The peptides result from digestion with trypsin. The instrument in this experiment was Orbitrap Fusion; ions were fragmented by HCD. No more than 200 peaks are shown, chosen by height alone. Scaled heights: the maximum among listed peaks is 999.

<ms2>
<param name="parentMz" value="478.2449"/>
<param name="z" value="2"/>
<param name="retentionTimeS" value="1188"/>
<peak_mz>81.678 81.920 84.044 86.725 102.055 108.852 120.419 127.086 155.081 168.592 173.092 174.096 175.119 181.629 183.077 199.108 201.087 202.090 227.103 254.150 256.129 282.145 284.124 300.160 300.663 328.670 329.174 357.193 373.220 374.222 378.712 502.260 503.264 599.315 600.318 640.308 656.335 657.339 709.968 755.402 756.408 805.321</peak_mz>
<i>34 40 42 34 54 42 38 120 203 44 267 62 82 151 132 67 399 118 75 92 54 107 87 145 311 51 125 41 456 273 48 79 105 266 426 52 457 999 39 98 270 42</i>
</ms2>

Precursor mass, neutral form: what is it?
954.475 Da, the result of (m/z minus 1.00728) times 2.

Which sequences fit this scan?
  EAVGPEPTR | 0.99

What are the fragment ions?
84.044 -> imm E-H2O | 102.055 -> a1 | 127.086 -> internal-GP-CO | 155.081 -> internal-GP | 173.092 -> a2 | 174.096 -> a2 13C | 175.119 -> y1 | 183.077 -> b2-H2O | 199.108 -> internal-PT | 201.087 -> b2 | 202.090 -> b2 13C | 227.103 -> internal-PE | 254.150 -> internal-VGP | 282.145 -> b3-H2O | 284.124 -> internal-GPE | 300.160 -> b3 | 328.670 -> y6++ | 373.220 -> y3 | 502.260 -> y4 | 599.315 -> y5 | 656.335 -> y6 | 755.402 -> y7

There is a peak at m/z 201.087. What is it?
The annotation at m/z 201.087 is b2, which stands for the first 2 residues (EA), charge 1+.